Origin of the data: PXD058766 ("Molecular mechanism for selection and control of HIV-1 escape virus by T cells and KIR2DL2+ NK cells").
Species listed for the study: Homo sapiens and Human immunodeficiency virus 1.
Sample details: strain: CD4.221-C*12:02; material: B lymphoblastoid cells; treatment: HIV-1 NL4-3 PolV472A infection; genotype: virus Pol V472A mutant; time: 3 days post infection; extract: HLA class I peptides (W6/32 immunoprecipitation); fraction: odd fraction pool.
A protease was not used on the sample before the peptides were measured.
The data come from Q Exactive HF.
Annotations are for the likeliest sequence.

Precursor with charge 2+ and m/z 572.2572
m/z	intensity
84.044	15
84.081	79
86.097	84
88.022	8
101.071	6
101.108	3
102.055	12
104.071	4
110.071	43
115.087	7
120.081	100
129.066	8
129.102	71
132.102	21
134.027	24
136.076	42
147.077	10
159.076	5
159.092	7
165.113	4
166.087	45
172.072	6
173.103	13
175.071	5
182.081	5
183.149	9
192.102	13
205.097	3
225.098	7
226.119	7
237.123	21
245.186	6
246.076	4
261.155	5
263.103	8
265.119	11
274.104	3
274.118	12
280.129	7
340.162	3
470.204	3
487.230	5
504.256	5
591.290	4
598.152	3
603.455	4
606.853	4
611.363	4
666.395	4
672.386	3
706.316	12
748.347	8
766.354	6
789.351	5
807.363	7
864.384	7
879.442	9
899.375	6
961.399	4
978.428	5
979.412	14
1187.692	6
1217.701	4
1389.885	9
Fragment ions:
166.087: y1 +F
280.129: y2 +N
504.256: b4
591.290: b5 +S
706.316: b6 +D
807.363: b7 +T
864.384: b8 +G
978.428: b9 +N
263.103: y2-17
226.119: b2-17
340.162: b3-17
487.230: b4-17
789.351: b7-18
961.399: b9-17
101.108: a1
274.104: int DTG
84.081: imm. K-17
120.081: imm. F
Peptide call: KNNFSDTGNF
Est. probability: 99%
Competing matches: none found
Error: +0.5 ppm
Explained intensity: 35%
Cleavages seen: 6 of 9
Protein match: Large ribosomal subunit protein uL5 (RPL11, P62913)
Position in protein: 96-105
Precursor neutral mass: 1142.500 Da
Order not fixed by the main ion series: K1-F4